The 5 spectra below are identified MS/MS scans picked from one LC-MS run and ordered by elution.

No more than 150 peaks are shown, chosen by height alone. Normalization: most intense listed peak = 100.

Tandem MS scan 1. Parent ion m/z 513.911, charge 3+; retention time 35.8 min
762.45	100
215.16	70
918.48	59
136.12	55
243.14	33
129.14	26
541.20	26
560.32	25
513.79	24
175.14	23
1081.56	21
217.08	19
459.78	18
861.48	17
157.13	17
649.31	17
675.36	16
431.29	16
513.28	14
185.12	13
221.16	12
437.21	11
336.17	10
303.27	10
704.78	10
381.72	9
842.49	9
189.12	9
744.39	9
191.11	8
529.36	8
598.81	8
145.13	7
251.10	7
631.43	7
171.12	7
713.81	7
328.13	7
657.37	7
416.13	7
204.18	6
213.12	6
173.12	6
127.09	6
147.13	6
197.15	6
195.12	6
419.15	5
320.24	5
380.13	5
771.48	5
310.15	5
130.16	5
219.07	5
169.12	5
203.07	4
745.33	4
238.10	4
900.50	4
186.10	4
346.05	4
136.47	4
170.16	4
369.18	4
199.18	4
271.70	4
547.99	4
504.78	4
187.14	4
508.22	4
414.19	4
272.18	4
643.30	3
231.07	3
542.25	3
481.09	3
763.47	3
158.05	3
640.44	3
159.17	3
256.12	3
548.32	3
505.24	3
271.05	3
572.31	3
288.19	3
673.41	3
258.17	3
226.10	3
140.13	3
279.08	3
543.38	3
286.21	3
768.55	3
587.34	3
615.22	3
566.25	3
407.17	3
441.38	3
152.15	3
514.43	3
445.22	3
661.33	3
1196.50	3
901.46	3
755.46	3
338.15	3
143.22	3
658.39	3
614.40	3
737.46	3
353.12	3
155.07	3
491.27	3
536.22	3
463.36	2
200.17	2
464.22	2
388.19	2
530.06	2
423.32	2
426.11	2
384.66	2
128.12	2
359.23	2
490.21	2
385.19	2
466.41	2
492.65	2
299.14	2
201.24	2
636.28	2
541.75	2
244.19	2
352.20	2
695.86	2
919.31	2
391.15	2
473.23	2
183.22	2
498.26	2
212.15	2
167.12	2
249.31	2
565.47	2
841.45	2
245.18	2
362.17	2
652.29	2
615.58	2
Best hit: LETDYGVSDEQKR
Assignment confidence: 0.99
Also possible: nothing close
Modified residues: none
Elemental formula: C64H102N18O26
Bonds covered: 11 of 12
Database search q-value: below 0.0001
From protein: SAM domain-containing protein (AB1Y20_010436, A0AB34IPP8)
Organism: Prymnesium parvum
Residues whose order the peaks leave open: L1-E2
Assigned peaks: y6+ (762.45), a2+ (215.16), y8+ (918.48), Y immonium (136.12), b2+ (243.14), y9++ (541.20), y4+ (560.32), y1+ (175.14), y9+ (1081.56), y8++ (459.78), y7+ (861.48), y1-H2O+ (157.13), y11++ (649.31), y5+ (675.36), y3+ (431.29), y2+ (303.27), y6++ (381.72), y6-H2O+ (744.39), y5-H2O+ (657.37), y6+ isotope (763.47), y10+ (1196.50), y5-H2O+ isotope (658.39), y8+ isotope (919.31)

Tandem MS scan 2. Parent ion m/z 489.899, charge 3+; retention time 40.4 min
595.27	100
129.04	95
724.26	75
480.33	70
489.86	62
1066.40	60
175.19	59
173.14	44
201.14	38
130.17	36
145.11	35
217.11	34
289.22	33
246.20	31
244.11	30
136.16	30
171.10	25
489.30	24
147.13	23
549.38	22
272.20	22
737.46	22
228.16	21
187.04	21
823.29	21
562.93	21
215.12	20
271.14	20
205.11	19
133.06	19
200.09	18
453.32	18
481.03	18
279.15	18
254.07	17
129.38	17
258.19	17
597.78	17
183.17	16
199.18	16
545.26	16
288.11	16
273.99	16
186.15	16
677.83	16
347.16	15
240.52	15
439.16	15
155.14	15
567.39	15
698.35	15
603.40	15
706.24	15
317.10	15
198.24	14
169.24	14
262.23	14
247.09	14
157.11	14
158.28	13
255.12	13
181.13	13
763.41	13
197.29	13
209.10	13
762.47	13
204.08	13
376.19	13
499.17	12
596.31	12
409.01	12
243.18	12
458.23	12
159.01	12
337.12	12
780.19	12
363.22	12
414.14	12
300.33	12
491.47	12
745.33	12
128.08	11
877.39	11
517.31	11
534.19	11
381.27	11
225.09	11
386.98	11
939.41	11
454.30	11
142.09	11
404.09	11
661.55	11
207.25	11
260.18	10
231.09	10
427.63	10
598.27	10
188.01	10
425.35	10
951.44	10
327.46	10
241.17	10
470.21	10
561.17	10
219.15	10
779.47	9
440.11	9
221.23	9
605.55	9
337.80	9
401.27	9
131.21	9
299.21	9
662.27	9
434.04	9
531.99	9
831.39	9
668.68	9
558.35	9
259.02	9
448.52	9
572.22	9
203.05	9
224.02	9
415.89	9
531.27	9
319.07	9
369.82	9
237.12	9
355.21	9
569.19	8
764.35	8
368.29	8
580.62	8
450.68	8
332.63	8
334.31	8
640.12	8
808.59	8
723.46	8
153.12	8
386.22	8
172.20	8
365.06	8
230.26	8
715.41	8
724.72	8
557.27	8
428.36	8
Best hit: IC[Carbamidomethyl]KDQVEDYAAR
Assignment confidence: 0.99
Also possible: nothing close
Modified residues: carbamidomethylation on C2
Elemental formula: C61H98N18O22S
Bonds covered: 11 of 11
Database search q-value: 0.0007
From protein: methionine synthase (AB1Y20_000608, A0AB34K906)
Organism: Prymnesium parvum
Residues whose order the peaks leave open: none
Assigned peaks: y5+ (595.27), y6+ (724.26), y4+ (480.33), y9+ (1066.40), y1+ (175.19), y2+ (246.20), Y immonium (136.16), y7+ (823.29), y10++ (597.78), b2+ (273.99), y11++ (677.83), y3+ (317.10), y5+ isotope (596.31), b4+ (517.31), y8+ (951.44), b7-H2O++ (428.36)

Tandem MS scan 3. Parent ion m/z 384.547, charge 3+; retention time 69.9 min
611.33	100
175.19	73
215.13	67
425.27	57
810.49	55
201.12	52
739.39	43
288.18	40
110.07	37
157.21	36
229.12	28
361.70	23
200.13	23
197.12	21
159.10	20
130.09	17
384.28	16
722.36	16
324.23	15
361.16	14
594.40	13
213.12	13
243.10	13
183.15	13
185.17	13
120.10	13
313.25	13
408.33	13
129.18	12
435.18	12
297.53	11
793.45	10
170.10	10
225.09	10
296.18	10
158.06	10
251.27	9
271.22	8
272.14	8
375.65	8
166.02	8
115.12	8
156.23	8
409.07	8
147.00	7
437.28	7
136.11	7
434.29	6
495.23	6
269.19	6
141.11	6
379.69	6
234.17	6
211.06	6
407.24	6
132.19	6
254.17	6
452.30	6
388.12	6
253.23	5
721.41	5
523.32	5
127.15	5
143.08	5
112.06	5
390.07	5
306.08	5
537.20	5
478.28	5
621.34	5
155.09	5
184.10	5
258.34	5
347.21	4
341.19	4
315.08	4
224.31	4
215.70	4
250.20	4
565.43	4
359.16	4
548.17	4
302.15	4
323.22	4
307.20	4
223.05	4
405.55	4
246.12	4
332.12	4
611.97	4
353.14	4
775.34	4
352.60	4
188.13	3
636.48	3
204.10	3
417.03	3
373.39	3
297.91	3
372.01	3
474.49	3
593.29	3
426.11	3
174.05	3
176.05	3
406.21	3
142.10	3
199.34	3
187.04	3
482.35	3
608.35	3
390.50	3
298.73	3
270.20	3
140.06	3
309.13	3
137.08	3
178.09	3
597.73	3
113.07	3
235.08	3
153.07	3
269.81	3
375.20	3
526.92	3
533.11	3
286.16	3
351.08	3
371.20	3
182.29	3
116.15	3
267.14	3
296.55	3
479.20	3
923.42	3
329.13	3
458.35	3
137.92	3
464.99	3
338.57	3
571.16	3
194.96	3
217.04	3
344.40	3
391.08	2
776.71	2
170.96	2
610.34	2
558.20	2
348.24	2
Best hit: VELAQWHLR
Assignment confidence: 0.99
Also possible: nothing close
Modified residues: none
Elemental formula: C53H82N16O13
Bonds covered: 7 of 8
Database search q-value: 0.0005
From protein: Calmodulin (AB1Y20_022751, A0AB34JJV4)
Organism: Prymnesium parvum
Residues whose order the peaks leave open: V1-E2
Assigned peaks: y4+ (611.33), y1+ (175.19), y3+ (425.27), y6+ (810.49), a2+ (201.12), y5+ (739.39), y2+ (288.18), H immonium (110.07), b2+ (229.12), W immonium (159.10), y5-NH3+ (722.36), b3-H2O+ (324.23), y3++ (213.12), y3-NH3+ (408.33), y6-NH3+ (793.45), b5++ or y2-NH3+ (271.22), y3+ isotope (426.11)

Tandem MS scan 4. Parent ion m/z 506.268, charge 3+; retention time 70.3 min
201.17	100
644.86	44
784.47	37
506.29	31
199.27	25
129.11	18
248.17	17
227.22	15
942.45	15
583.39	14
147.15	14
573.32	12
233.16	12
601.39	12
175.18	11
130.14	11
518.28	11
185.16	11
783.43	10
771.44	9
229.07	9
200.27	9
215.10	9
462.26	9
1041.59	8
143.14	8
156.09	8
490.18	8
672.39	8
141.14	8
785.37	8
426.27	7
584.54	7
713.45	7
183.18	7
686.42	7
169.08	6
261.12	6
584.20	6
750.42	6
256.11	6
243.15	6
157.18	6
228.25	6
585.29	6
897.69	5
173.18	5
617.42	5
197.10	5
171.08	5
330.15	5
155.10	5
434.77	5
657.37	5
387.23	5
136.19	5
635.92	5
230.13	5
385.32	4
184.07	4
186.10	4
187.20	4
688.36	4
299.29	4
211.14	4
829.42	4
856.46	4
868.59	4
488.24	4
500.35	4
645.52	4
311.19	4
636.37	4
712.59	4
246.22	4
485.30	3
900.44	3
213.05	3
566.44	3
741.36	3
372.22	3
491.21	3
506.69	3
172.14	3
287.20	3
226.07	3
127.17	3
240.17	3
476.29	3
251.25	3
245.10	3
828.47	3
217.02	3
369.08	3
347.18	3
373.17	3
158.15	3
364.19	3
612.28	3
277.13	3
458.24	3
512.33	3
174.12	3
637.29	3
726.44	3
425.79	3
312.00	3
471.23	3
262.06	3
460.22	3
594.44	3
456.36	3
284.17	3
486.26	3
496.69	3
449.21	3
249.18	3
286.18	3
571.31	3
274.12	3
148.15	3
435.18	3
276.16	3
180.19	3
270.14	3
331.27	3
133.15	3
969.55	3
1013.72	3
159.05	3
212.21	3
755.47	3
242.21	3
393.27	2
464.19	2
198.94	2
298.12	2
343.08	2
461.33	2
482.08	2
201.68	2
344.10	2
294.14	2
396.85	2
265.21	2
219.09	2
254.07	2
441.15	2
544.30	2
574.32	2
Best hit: DITDRLDAVGNVTK
Assignment confidence: 0.99
Also possible: nothing close
Modified residues: none
Elemental formula: C63H109N19O24
Bonds covered: 8 of 13
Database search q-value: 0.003
From protein: H(+)-exporting diphosphatase (AB1Y20_021590, A0AB34JM15)
Organism: Prymnesium parvum
Residues whose order the peaks leave open: D1-I2, D4-R5, L6-D7, G10-V12
Assigned peaks: a2+ (201.17), y12++ (644.86), y1-H2O+ (129.11), y2+ (248.17), y1+ (147.15), a5+ (573.32), b5+ (601.39), y5+ (518.28), b2+ (229.07), y6+ (617.42), b3+ (330.15), y7+ (688.36), b7+ (829.42), b8+ (900.44)

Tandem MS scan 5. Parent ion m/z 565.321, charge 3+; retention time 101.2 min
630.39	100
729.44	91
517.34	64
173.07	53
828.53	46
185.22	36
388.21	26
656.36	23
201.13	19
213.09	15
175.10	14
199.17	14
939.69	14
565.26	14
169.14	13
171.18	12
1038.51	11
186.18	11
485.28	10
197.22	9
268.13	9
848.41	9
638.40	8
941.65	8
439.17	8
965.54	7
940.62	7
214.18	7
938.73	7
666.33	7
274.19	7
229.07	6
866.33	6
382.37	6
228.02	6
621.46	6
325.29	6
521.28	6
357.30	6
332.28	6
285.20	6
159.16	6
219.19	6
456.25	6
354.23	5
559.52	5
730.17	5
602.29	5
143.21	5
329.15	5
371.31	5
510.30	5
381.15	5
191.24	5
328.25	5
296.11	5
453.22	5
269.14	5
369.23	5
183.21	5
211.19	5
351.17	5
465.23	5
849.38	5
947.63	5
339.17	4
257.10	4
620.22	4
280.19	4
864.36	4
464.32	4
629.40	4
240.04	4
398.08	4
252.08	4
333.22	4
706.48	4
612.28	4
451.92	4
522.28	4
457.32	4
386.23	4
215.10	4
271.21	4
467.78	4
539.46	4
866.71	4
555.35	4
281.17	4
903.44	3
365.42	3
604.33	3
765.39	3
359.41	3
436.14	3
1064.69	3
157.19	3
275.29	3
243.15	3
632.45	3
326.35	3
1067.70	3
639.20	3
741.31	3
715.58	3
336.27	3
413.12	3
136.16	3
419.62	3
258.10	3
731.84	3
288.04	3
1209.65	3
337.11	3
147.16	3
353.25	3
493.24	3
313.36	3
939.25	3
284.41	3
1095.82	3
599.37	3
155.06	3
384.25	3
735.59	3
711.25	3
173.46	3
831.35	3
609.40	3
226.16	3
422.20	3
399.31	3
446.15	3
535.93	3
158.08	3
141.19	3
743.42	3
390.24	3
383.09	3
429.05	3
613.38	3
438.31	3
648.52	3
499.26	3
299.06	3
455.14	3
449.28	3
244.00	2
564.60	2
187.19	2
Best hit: TVQGVNGPLVVLENVR
Assignment confidence: 0.99
Also possible: nothing close
Modified residues: none
Elemental formula: C74H128N22O23
Bonds covered: 13 of 15
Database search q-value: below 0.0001
From protein: Vacuolar proton pump subunit B (AB1Y20_020079, A0AB34JWJ6)
Organism: Prymnesium parvum
Residues whose order the peaks leave open: T1-V2, Q3-G4
Assigned peaks: y5+ (630.39), y6+ (729.44), y4+ (517.34), a2+ (173.07), y7+ (828.53), y3+ (388.21), b7+ (656.36), b2+ (201.13), y1+ (175.10), y9+ (1038.51), b5+ (485.28), b9-H2O+ (848.41), b7-H2O+ (638.40), y8+ (941.65), b10+ (965.54), y2+ (274.19), b9-H2O+ isotope (849.38), b4+ (386.23), b11+ (1064.69), b7-H2O+ isotope (639.20), y11+ (1209.65), b6+ (599.37)

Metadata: This sample is of Prymnesium parvum origin. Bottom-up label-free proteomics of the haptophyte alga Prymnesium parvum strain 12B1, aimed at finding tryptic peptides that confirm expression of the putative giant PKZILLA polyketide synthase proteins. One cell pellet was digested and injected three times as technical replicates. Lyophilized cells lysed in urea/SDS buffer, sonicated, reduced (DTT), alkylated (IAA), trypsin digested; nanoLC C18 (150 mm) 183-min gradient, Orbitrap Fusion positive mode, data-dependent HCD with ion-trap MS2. Conditions of this sample: strain: 12B1; material: lyophilized cell pellet; extract: tryptic peptides (urea/SDS lysate). The proteins underwent trypsin digestion. Fragmentation was carried out by HCD, with Orbitrap Fusion as the instrument. MS2 resolution: low (0.5 m/z tolerance).